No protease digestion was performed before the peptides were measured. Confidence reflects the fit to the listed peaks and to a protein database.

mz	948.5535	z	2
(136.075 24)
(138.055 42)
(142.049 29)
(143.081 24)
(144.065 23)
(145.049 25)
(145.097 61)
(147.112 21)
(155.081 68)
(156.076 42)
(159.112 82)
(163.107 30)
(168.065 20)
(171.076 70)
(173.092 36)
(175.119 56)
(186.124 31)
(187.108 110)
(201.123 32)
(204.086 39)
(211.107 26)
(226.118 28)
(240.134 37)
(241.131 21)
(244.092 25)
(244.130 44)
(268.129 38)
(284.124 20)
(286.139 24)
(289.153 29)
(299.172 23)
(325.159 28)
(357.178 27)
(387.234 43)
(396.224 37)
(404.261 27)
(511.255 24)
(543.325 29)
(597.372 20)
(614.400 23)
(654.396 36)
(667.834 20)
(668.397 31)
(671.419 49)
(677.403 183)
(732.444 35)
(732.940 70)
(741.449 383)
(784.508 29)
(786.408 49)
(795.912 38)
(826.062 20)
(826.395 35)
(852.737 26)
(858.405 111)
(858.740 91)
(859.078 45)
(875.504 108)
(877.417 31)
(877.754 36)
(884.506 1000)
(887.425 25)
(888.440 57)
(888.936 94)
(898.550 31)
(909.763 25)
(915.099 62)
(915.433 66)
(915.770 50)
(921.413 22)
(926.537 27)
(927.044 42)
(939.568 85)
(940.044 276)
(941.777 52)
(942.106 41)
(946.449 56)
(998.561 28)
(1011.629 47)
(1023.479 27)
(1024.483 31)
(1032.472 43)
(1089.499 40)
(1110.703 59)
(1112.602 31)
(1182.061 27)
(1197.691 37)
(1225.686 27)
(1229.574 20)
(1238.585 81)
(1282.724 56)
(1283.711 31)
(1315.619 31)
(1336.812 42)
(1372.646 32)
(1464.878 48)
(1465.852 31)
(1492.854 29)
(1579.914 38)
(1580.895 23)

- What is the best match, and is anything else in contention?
  SVIDQSRVLNLGPITRK
Estimated probability: 0.99
Alternatives: none close

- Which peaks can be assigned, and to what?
  147.112,y1
159.112,a2
187.108,b2
357.178,internal IDQ
387.234,y3-17
404.261,y3
597.372,y5-17
614.400,y5
654.396,y6-17
671.419,y6
732.444,y13-18^2
732.940,y13-17^2
741.449,y13^2
784.508,y7
786.408,b7
875.504,b16^2
898.550,y8
940.044,prec-17^2
998.561,b9
1011.629,y9
1110.703,y10
1112.602,b10
1197.691,a11
1225.686,b11
1282.724,b12
1336.812,y12-17
1464.878,y13-17
1492.854,b14
1579.914,y14-17